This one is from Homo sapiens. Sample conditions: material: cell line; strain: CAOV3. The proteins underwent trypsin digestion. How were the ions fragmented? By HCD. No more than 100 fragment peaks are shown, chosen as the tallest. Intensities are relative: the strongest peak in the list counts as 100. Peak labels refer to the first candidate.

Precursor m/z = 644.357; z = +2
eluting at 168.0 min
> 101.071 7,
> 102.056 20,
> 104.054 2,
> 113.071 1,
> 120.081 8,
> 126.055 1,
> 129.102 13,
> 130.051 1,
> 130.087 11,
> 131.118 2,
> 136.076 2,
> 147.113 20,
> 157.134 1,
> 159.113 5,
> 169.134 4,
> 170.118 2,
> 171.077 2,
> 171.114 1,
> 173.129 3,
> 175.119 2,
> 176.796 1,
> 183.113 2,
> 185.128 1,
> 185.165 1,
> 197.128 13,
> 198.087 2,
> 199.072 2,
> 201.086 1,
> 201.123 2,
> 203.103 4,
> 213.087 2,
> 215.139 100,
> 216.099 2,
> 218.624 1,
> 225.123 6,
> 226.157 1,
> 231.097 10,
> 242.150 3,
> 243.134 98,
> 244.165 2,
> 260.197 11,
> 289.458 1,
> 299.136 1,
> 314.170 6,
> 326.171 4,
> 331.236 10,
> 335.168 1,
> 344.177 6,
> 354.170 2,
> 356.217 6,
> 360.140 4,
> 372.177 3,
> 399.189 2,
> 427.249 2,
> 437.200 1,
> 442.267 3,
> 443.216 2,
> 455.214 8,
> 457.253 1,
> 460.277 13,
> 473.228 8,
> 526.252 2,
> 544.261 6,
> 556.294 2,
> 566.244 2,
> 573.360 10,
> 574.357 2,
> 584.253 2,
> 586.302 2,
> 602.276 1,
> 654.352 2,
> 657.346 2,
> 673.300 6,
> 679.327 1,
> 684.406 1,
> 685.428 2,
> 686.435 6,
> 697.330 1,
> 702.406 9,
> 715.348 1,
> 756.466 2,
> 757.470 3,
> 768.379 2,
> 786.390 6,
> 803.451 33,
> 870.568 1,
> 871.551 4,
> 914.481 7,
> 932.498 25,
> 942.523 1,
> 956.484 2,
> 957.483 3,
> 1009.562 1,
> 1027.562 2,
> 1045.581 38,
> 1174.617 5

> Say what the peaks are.
102.056 imm E, 129.102 y1-H2O+, 130.087 y1-NH3+, 147.113 y1+, 157.134 internal AL-CO, 185.128 internal AL, 201.086 internal EA, 203.103 internal ET-CO, 213.087 internal ET-H2O, 215.139 a2+, 225.123 b2-H2O+, 231.097 internal ET, 243.134 b2+, 260.197 y2+, 314.170 internal IEA, 331.236 y3+, 356.217 b3+, 360.140 internal ETE, 372.177 internal Q[Deamidated]LE, 442.267 y4-H2O+, 443.216 internal EIEA, 460.277 y4+, 473.228 internal Q[Deamidated]LET, 573.360 y5+, 586.302 b5+, 684.406 y6-H2O+, 697.330 b6-H2O+, 702.406 y6+, 715.348 b6+, 803.451 y7+, 914.481 y8-H2O+, 932.498 y8+, 957.483 b8+, 1027.562 y9-H2O+, 1045.581 y9+, 1174.617 y10+

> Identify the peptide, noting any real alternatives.
LQ[Deamidated]LETEIEALK [very strong]

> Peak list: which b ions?
b2, b3, b5, b6 and b8.

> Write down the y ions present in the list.
y1, y2, y3, y4, y5, y6, y7, y8, y9 and y10.